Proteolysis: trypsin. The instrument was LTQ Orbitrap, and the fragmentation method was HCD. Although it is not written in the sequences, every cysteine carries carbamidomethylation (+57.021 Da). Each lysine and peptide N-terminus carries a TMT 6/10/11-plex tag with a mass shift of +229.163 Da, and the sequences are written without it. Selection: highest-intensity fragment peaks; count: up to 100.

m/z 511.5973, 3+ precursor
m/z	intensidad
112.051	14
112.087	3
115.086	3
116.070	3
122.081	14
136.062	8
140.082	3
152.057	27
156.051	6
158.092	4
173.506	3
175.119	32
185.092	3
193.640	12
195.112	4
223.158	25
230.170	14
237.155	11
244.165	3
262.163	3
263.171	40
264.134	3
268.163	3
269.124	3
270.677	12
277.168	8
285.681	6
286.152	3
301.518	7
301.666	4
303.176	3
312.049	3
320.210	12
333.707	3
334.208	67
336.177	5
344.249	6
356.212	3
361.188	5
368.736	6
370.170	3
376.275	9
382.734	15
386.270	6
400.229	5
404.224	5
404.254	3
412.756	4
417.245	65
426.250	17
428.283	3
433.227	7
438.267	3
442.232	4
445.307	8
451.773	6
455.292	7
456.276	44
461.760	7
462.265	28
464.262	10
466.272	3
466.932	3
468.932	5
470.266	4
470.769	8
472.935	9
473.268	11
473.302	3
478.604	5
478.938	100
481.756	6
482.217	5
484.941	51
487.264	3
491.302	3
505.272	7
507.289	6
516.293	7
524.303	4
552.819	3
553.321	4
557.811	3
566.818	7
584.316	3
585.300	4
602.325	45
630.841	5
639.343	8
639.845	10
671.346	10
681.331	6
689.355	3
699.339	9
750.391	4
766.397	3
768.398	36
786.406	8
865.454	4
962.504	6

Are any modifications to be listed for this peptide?
Yes, report phosphorylation on S6.

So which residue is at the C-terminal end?
Arginine (R)

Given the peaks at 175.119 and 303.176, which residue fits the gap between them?
The observed gap, 128.057, agrees with the residue mass of glutamine (Q), 128.059.

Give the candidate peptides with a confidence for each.
RSPPPS[+79.9663]PTTQR
Estimated confidence: almost certain, 99%

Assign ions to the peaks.
175.119: y1, 303.176: y2, 404.224: y3, 505.272: y4, 602.325: y5, 301.666: y5++, 482.217: y8++, 386.270: b1, 193.640: b1++, 473.302: b2, 237.155: b2++, 285.681: b3++, 334.208: b4++, 382.734: b5++, 158.092: y1-NH3, 286.152: y2-NH3, 487.264: y4-H2O, 584.316: y5-H2O, 585.300: y5-NH3, 671.346: y6-H3PO4, 336.177: y6-H3PO4++, 768.398: y7-H3PO4, 865.454: y8-H3PO4, 433.227: y8-H3PO4++, 962.504: y9-H3PO4, 481.756: y9-H3PO4++, 455.292: b2-H2O, 456.276: b2-NH3, 277.168: b3-NH3++, 417.245: b6-H3PO4++, 516.293: b8-H3PO4++, 566.818: b9-H3PO4++, 630.841: b10-H3PO4++, 445.307: a2, 478.938: precursor-H3PO4+++, 185.092: int SP, 195.112: int PP, 112.087: imm R-NH3, 230.170: intact tag